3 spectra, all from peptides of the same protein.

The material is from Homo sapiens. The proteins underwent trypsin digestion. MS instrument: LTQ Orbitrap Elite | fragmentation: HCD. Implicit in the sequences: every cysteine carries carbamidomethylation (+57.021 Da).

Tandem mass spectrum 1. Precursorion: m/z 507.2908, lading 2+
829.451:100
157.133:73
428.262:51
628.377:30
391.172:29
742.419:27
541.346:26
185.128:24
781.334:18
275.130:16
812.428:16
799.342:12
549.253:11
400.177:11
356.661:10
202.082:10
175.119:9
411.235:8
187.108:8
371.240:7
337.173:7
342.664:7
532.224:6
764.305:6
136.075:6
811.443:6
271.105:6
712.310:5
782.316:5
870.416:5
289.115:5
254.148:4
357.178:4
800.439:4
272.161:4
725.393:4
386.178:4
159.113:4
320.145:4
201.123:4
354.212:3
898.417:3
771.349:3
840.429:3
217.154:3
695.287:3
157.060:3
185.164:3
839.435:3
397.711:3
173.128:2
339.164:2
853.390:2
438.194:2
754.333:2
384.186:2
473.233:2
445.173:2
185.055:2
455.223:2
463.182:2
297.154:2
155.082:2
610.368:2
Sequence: ALSNSIGPVR (secure)
Identified fragments:
mz,ion
175.119,y(1)
371.240,y(3)
428.262,y(4)
541.346,y(5)
628.377,y(6)
742.419,y(7)
829.451,y(8)
185.128,b(2)
272.161,b(3)
473.233,b(5)
354.212,y(3)-NH3
411.235,y(4)-NH3
610.368,y(6)-H2O
725.393,y(7)-NH3
811.443,y(8)-H2O
812.428,y(8)-NH3
254.148,b(3)-H2O
455.223,b(5)-H2O
157.133,a(2)
155.082,int(GP)
173.128,int(LS-CO)
201.123,int(LS)
202.082,int(SN)
271.105,int(SNS-H2O)
289.115,int(SNS)

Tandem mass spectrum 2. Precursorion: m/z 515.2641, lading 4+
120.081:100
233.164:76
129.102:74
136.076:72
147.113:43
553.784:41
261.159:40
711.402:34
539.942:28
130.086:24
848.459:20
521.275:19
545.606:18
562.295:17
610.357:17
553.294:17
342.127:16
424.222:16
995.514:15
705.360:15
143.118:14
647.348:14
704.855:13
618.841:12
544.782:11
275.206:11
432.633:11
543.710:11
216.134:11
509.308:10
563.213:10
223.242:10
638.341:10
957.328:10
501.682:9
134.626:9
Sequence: FLYPEDGLQFHTTFSKK (secure)
Identified fragments:
mz,ion
147.113,y(1)
275.206,y(2)
509.308,y(4)
610.357,y(5)
711.402,y(6)
848.459,y(7)
995.514,y(8)
562.295,y(9)^2
618.841,y(10)^2
647.348,y(11)^2
704.855,y(12)^2
545.606,y(14)^3
261.159,b(2)
424.222,b(3)
521.275,b(4)
129.102,y(1)-H2O
130.086,y(1)-NH3
553.294,y(9)-H2O^2
553.784,y(9)-NH3^2
638.341,y(11)-H2O^2
233.164,a(2)
216.134,int(SK)
342.127,int(PED)
120.081,Imm-F
136.076,Imm-Y
705.360,y(12)^2 M+1

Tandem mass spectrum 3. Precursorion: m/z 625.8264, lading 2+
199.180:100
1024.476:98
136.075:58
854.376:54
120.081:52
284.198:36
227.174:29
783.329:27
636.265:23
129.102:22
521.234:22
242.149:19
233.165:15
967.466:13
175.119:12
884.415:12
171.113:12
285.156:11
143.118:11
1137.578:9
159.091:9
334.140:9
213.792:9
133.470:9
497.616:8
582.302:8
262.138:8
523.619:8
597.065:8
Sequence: IIGLAFDCVDK (secure)
Identified fragments:
mz,ion
262.138,y(2)
521.234,y(4)
636.265,y(5)
783.329,y(6)
854.376,y(7)
967.466,y(8)
1024.476,y(9)
1137.578,y(10)
227.174,b(2)
284.198,b(3)
129.102,y(1)-H2O
199.180,a(2)
143.118,int(IG-CO)
171.113,int(IG)
242.149,int(GLA)
334.140,int(AFD)
120.081,Imm-F

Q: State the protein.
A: Nidogen-1 (NID1, P14543).

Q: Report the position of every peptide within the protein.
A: FLYPEDGLQFHTTFSKK (194-210), ALSNSIGPVR (652-661), IIGLAFDCVDK (980-990).

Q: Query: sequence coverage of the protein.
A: 38 out of 1247 residues (3%).